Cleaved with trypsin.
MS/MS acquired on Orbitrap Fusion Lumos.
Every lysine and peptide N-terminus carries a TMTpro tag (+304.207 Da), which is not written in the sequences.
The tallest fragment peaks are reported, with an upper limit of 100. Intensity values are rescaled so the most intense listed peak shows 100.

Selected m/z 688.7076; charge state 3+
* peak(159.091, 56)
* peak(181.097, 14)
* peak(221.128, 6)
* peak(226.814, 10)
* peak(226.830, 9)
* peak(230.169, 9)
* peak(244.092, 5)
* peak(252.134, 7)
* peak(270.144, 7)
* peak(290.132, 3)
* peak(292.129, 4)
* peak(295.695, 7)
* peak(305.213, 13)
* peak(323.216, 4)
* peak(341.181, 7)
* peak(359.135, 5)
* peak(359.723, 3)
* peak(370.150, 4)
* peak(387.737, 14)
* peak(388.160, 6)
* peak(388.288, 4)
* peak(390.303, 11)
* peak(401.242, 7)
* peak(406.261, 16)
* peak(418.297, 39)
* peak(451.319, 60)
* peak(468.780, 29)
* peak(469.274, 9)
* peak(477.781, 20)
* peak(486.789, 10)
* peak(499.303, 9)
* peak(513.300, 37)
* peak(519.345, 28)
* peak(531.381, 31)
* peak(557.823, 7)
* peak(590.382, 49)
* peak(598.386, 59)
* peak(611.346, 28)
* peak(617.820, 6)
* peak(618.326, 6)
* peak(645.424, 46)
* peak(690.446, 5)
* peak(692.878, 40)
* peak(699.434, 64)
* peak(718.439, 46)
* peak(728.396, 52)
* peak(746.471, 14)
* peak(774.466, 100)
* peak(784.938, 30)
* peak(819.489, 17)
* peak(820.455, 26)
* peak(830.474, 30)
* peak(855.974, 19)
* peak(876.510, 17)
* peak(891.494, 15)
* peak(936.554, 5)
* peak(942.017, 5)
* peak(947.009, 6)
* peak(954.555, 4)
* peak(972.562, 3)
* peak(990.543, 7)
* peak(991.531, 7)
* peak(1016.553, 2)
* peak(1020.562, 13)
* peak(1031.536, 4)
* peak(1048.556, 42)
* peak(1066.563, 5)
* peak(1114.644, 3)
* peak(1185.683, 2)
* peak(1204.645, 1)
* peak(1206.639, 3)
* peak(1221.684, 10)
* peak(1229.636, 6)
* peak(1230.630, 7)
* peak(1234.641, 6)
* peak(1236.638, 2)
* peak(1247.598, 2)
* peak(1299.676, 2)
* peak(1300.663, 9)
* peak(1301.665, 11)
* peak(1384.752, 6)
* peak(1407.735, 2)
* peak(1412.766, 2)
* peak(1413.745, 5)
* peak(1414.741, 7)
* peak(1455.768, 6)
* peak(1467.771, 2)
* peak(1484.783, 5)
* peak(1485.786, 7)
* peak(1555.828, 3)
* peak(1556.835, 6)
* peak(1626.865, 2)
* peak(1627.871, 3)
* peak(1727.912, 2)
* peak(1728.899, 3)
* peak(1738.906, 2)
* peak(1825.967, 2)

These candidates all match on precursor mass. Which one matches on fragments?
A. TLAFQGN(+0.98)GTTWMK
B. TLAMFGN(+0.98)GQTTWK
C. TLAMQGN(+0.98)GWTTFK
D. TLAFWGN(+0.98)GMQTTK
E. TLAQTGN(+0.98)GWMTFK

E, namely TLAQTGN(+0.98)GWMTFK. b and y ion matches: 4 for A, 4 for B, 6 for C, 4 for D and 14 for E.

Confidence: near certain, 98%
Interpreted peaks:
159.091  imm. W
305.213  intact tag
359.135  int. N(+0.98)GW
406.261  b1
451.319  y1
519.345  b2
590.382  b3
598.386  y2
690.446  a4
699.434  y3
718.439  b4
819.489  b5
830.474  y4
876.510  b6
991.531  b7
1016.553  y5
1020.562  a8
1031.536  b8-17
1048.556  b8
1206.639  a9
1234.641  b9